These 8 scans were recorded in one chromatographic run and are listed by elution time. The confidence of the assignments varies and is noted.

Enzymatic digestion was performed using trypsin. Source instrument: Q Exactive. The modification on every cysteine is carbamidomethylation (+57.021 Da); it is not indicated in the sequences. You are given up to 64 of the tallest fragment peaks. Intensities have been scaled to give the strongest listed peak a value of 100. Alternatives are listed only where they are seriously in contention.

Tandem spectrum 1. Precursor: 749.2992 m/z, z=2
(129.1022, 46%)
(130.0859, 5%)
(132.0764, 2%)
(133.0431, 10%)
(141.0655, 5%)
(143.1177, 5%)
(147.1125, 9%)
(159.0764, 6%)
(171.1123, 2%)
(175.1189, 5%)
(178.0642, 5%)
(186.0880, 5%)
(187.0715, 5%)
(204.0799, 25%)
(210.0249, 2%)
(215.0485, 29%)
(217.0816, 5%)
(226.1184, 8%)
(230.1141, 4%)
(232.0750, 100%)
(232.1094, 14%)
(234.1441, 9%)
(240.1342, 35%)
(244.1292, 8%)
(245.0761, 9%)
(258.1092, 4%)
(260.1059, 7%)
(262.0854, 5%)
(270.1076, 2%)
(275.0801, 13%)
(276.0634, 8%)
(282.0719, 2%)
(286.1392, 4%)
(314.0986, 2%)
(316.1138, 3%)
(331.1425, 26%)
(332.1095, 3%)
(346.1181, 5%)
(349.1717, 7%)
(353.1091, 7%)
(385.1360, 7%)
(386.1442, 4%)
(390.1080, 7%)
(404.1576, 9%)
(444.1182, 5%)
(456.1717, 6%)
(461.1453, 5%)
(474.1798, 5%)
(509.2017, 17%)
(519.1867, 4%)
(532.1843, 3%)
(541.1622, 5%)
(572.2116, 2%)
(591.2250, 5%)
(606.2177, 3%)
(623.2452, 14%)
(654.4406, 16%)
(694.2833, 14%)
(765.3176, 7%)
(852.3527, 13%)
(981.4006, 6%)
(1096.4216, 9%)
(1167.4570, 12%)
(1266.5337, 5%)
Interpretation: ACVADESAANCDKS [0.99]
Precursor mass error: -2.2 ppm
Intensity explained: 64%
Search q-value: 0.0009
Peak assignments:
  234.1441 y2 +KS
  349.1717 y3 +D
  509.2017 y4 +C
  623.2452 y5 +N
  694.2833 y6 +A
  765.3176 y7 +A
  852.3527 y8 +S
  981.4006 y9 +E
  1096.4216 y10 +D
  1167.4570 y11 +A
  1266.5337 y12 +V
  232.0750 b2 +AC
  331.1425 b3 +V
  606.2177 y5-NH3
  204.0799 a2
  141.0655 internal SA-H2O
  143.1177 internal VA-CO
  159.0764 internal SA
  171.1123 internal VA
  186.0880 internal AN
  187.0715 internal AD
  217.0816 internal ES
  230.1141 internal SAA
  232.1094 internal CV-CO
  244.1292 internal DK
  245.0761 internal DE
  260.1059 internal CV
  275.0801 internal NC
  276.0634 internal CD
  286.1392 internal VAD
  314.0986 internal DES-H2O
  316.1138 internal ADE
  332.1095 internal DES
  346.1181 internal ANC
  390.1080 internal NCD
  404.1576 internal CDK
  461.1453 internal ANCD
  133.0431 immonium C(cam)

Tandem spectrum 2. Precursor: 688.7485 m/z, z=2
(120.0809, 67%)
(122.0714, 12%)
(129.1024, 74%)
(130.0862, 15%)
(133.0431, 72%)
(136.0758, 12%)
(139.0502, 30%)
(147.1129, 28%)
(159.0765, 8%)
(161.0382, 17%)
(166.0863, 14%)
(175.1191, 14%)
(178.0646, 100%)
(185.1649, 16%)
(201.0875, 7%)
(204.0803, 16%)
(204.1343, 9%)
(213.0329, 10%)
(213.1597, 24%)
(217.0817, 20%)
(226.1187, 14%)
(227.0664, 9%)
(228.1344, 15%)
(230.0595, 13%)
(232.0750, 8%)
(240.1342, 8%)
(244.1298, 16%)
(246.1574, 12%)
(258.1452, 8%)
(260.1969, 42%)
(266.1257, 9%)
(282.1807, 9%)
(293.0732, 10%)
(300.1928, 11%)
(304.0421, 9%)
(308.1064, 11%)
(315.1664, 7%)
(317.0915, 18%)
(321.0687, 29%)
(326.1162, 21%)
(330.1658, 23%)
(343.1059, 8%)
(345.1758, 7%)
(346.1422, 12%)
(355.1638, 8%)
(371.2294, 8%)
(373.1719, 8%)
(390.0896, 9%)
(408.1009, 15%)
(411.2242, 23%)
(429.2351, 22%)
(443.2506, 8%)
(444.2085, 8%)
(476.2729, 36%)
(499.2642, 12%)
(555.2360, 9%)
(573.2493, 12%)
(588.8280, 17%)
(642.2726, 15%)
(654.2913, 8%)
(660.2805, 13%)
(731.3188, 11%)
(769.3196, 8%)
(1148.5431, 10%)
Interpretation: CCSAEDKEACF [0.90]
Precursor mass error: -1.3 ppm
Intensity explained: 25%
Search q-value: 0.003
Peak assignments:
  166.0863 y1 +F
  326.1162 y2 +C
  654.2913 y5 +KEA
  769.3196 y6 +D
  321.0687 b2 +CC
  408.1009 b3 +S
  308.1064 y2-H2O
  390.0896 b3-H2O
  133.0431 a1
  293.0732 a2
  355.1638 internal EDK-H2O
  373.1719 internal EDK
  444.2085 internal AEDK
  120.0809 immonium F

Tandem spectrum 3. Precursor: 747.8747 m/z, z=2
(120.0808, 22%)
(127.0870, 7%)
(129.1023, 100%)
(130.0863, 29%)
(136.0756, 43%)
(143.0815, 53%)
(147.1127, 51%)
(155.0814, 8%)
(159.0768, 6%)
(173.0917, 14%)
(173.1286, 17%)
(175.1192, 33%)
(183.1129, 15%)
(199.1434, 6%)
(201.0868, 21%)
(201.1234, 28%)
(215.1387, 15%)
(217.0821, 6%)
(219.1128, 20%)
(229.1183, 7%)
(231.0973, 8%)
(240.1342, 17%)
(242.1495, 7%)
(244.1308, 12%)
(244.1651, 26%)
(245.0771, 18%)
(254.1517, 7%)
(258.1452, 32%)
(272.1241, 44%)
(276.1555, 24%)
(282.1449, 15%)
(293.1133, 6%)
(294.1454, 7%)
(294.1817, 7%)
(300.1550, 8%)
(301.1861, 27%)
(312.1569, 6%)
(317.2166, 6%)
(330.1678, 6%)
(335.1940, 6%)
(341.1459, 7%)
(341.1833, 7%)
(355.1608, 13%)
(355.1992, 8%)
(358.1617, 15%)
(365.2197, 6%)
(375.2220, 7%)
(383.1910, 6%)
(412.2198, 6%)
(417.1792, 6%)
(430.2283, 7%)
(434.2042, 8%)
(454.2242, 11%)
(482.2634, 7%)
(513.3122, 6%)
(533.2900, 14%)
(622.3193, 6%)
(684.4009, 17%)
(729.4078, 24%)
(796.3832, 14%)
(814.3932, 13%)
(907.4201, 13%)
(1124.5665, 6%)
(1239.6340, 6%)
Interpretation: no confident match

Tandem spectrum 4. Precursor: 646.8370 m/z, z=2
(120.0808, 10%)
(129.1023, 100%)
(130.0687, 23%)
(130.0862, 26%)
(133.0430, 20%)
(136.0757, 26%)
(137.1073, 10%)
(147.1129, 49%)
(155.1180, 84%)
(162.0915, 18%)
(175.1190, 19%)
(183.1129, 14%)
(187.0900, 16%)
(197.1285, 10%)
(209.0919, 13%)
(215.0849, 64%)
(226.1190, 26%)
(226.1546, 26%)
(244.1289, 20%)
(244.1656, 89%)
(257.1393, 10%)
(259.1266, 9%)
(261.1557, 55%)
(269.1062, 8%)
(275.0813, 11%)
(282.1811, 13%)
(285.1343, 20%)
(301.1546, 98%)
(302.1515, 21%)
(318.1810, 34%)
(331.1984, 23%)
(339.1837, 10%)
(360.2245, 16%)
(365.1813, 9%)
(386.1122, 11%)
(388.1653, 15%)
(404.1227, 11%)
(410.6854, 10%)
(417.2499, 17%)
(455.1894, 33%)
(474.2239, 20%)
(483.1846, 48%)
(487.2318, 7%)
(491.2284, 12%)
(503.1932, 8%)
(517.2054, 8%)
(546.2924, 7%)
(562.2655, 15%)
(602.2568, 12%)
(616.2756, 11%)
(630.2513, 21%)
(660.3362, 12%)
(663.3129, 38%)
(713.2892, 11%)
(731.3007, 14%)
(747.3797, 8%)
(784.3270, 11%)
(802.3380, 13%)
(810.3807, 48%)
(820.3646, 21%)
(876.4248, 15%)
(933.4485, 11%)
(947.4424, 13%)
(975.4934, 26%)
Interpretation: (+26.02)-YKVENCLVNK [0.85]
Precursor mass error: -0.0 ppm
Intensity explained: 43%
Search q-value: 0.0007
Peak assignments:
  147.1129 y1 +K
  261.1557 y2 +N
  360.2245 y3 +V
  747.3797 y6 +NCL
  876.4248 y7 +E
  975.4934 y8 +V
  318.1810 b2 +(+26.02)-YK
  417.2499 b3 +V
  546.2924 b4 +E
  660.3362 b5 +N
  820.3646 b6 +C
  410.6854 b6^2
  933.4485 b7 +L
  129.1023 y1-H2O
  130.0862 y1-NH3
  244.1289 y2-NH3
  301.1546 b2-NH3
  162.0915 a1
  386.1122 internal ENC-H2O
  388.1653 internal NCL
  404.1227 internal ENC
  487.2318 internal NCLV
  503.1932 internal VENC
  517.2054 internal ENCL
  133.0430 immonium C(cam)
  136.0757 immonium Y

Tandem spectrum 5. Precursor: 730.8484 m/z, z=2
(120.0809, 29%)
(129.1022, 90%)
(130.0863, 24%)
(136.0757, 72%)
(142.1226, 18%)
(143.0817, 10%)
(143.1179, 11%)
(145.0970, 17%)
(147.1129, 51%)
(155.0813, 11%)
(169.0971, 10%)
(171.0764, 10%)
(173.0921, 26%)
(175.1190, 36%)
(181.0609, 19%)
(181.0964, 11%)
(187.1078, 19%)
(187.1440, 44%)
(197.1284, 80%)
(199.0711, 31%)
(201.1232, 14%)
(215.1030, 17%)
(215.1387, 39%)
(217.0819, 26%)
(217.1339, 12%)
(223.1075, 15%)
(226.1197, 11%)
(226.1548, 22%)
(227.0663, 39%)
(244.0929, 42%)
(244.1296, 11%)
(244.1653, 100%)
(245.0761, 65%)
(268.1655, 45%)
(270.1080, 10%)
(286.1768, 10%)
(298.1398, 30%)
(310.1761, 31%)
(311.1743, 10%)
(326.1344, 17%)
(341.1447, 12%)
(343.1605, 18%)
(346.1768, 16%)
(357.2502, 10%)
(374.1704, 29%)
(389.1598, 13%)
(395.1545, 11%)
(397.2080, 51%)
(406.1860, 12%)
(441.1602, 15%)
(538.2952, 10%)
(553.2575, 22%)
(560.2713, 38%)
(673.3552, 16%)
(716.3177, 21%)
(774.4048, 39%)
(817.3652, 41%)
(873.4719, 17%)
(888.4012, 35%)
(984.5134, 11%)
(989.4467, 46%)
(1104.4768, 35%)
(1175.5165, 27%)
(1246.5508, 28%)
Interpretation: LTAADTATYFCAR [0.99]
Precursor mass error: +3.9 ppm
Intensity explained: 37%
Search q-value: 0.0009
Peak assignments:
  175.1190 y1 +R
  406.1860 y3 +CA
  553.2575 y4 +F
  716.3177 y5 +Y
  817.3652 y6 +T
  888.4012 y7 +A
  989.4467 y8 +T
  1104.4768 y9 +D
  1175.5165 y10 +A
  1246.5508 y11 +A
  215.1387 b2 +LT
  286.1768 b3 +A
  389.1598 y3-NH3
  197.1284 b2-H2O
  268.1655 b3-H2O
  187.1440 a2
  226.1197 internal TAA-H2O
  244.1296 internal TAA
  120.0809 immonium F
  136.0757 immonium Y

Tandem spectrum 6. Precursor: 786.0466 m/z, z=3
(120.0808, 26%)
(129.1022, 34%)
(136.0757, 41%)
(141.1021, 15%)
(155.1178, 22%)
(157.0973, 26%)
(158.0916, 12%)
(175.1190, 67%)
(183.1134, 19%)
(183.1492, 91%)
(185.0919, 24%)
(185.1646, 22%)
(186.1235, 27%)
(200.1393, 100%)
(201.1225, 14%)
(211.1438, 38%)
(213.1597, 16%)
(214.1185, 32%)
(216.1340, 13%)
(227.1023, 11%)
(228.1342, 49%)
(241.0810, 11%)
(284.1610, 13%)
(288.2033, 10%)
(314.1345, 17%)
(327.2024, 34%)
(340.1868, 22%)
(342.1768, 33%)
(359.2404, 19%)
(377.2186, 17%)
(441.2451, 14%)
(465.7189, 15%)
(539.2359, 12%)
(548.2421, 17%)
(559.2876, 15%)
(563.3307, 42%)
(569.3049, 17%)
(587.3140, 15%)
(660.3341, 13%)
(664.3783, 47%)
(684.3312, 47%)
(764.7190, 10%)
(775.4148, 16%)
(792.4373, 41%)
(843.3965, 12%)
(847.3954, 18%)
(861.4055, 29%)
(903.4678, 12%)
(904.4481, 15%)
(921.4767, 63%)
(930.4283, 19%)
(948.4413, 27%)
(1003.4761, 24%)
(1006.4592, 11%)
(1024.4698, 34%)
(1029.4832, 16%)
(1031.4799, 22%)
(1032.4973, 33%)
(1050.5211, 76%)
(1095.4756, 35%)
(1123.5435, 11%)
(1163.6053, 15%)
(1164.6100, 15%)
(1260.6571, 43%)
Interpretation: SPEVRN(+0.98)YTM(+15.99)PLEEQTGFAIR isolated at M+1 [0.90]
Intensity explained: 59%
Peak assignments:
  175.1190 y1 +R
  288.2033 y2 +I
  359.2404 y3 +A
  563.3307 y5 +GF
  664.3783 y6 +T
  792.4373 y7 +Q
  921.4767 y8 +E
  1050.5211 y9 +E
  1163.6053 y10 +L
  1260.6571 y11 +P
  185.0919 b2 +SP
  314.1345 b3 +E
  569.3049 b5 +VR
  684.3312 b6 +N(+0.98)
  847.3954 b7 +Y
  948.4413 b8 +T
  1095.4756 b9 +M(+15.99)
  548.2421 b9^2
  158.0916 y1-NH3
  775.4148 y7-NH3
  903.4678 y8-H2O
  904.4481 y8-NH3
  930.4283 b8-H2O
  465.7189 b8-H2O^2
  1031.4799 b9-CH4SO
  539.2359 b9-H2O^2
  157.0973 a2
  183.1492 internal PL-CO
  211.1438 internal PL
  227.1023 internal PE
  340.1868 internal PLE
  120.0808 immonium F
  136.0757 immonium Y
  1164.6100 y10 isotope

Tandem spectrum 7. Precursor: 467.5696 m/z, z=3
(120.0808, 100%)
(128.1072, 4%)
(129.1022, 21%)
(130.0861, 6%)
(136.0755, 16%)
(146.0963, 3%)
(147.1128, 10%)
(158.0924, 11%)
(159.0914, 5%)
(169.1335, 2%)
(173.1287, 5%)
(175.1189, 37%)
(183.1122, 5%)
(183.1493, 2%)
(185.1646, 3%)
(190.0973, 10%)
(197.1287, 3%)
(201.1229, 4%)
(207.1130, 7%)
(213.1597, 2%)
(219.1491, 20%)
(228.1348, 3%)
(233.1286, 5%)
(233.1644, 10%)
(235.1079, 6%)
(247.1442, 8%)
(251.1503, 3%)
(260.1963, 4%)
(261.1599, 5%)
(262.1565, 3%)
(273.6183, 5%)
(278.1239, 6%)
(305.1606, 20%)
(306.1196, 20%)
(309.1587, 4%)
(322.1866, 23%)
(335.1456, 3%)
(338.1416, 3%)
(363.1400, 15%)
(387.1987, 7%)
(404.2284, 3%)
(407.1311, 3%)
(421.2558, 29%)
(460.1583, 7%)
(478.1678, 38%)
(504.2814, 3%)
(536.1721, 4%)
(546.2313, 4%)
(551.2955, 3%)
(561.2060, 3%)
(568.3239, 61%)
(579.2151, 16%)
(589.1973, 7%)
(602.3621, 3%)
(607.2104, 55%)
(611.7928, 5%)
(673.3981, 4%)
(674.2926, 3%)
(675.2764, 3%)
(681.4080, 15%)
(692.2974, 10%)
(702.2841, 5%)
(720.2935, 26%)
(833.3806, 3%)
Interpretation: AD(-18.01)HGDELLFVFR [0.80]
Peak assignments:
  175.1189 y1 +R
  322.1866 y2 +F
  421.2558 y3 +V
  568.3239 y4 +F
  681.4080 y5 +L
  306.1196 b3 +AD(-18.01)H
  363.1400 b4 +G
  478.1678 b5 +D
  607.2104 b6 +E
  720.2935 b7 +L
  833.3806 b8 +L
  158.0924 y1-NH3
  305.1606 y2-NH3
  404.2284 y3-NH3
  551.2955 y4-NH3
  460.1583 b5-H2O
  589.1973 b6-H2O
  702.2841 b7-H2O
  278.1239 a3
  335.1456 a4
  579.2151 a6
  692.2974 a7
  219.1491 internal FV-CO
  233.1644 internal LF-CO
  247.1442 internal FV
  261.1599 internal LF
  407.1311 internal D(-18.01)HGD
  120.0808 immonium F

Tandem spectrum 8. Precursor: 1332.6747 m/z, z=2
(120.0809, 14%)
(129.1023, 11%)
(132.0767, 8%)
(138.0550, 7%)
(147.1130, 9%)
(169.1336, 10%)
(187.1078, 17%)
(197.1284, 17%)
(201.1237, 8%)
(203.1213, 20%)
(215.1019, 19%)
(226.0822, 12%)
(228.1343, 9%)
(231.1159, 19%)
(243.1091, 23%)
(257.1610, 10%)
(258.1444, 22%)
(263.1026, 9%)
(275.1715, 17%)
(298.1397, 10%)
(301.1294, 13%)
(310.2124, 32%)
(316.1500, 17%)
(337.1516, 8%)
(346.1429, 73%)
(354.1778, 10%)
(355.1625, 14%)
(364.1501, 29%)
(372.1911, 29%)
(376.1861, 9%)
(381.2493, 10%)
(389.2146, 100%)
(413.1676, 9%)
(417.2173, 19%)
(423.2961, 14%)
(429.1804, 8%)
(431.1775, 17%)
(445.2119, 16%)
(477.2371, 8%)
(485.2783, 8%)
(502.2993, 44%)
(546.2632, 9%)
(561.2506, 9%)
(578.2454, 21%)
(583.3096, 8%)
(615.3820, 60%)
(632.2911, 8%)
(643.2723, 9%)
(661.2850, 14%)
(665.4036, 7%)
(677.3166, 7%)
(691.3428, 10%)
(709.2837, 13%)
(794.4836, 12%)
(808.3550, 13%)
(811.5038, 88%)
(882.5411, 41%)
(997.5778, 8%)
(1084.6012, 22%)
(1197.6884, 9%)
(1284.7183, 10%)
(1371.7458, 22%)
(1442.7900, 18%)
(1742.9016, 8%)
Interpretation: MVDVTDFINWASSLSDAPVLINQK isolated at M+1 [0.99]
Intensity explained: 85%
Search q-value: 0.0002
Peak assignments:
  147.1130 y1 +K
  275.1715 y2 +Q
  389.2146 y3 +N
  502.2993 y4 +I
  615.3820 y5 +L
  811.5038 y7 +PV
  882.5411 y8 +A
  1084.6012 y10 +SD
  1197.6884 y11 +L
  1284.7183 y12 +S
  1371.7458 y13 +S
  1442.7900 y14 +A
  1742.9016 y16 +NW
  231.1159 b2 +MV
  346.1429 b3 +D
  445.2119 b4 +V
  546.2632 b5 +T
  661.2850 b6 +D
  808.3550 b7 +F
  129.1023 y1-H2O
  257.1610 y2-H2O
  258.1444 y2-NH3
  372.1911 y3-NH3
  794.4836 y7-NH3
  643.2723 b6-H2O
  203.1213 a2
  417.2173 a4
  169.1336 internal PV-CO
  187.1078 internal VD-CO
  197.1284 internal PV
  201.1237 internal VT
  215.1019 internal VD
  228.1343 internal IN
  243.1091 internal NQ
  263.1026 internal DF
  298.1397 internal DVT-H2O
  301.1294 internal NW
  310.2124 internal PVL
  316.1500 internal DVT
  364.1501 internal TDF
  376.1861 internal DFI
  381.2493 internal APVL
  423.2961 internal PVLI
  431.1775 internal DVTD
  477.2371 internal TDFI
  120.0809 immonium F